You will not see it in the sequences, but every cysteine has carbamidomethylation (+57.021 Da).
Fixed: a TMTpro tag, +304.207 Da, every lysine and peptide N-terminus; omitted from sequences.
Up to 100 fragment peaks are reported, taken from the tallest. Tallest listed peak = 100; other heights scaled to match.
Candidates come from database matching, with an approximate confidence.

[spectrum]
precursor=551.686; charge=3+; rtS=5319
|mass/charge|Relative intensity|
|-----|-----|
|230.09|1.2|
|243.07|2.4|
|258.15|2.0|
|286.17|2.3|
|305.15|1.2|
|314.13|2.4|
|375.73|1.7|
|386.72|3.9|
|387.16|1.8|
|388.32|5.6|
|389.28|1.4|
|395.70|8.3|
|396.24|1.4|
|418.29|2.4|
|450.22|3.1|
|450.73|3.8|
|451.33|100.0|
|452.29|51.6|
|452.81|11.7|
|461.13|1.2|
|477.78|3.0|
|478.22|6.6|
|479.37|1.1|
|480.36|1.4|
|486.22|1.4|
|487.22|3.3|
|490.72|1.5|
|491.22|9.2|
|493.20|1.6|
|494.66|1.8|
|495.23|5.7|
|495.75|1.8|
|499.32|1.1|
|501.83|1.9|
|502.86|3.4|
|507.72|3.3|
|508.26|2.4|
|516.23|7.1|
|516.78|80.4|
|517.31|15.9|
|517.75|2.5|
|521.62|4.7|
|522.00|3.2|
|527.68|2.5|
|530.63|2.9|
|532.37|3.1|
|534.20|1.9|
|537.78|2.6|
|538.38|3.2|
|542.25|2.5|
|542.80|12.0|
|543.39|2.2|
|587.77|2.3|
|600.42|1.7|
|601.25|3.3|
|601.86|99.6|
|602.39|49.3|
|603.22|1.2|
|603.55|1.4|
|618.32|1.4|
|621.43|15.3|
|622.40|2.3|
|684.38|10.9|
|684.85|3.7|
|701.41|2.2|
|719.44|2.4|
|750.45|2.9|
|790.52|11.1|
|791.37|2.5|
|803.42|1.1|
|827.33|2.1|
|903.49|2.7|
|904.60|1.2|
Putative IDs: {"LSLTALEAVK": 0.99}
Monoisotopic mass: 1652.0370 Da
Source protein: Glycolate dehydrogenase, subunit GlcD (KY5_3065c, A0A291Q9D2)
Stretches of unproven order: S2-T4, A8-V9
Fragment ions: {"395.70": "b5++", "418.29": "b1", "451.33": "y1", "516.78": "b7++", "532.37": "y2-H2O", "601.86": "b9++", "621.43": "y3", "622.40": "y3 iso1", "719.44": "b4", "750.45": "y4", "790.52": "b5", "791.37": "b5 iso1", "903.49": "b6", "904.60": "b6 iso1"}

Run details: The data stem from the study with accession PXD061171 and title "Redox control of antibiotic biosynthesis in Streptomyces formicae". Sample from Streptomyces formicae. Digestion: trypsin. Fragmentation was carried out by CID, with Orbitrap Eclipse as the instrument. Fragments were measured at unit resolution, so match them within 0.5 m/z.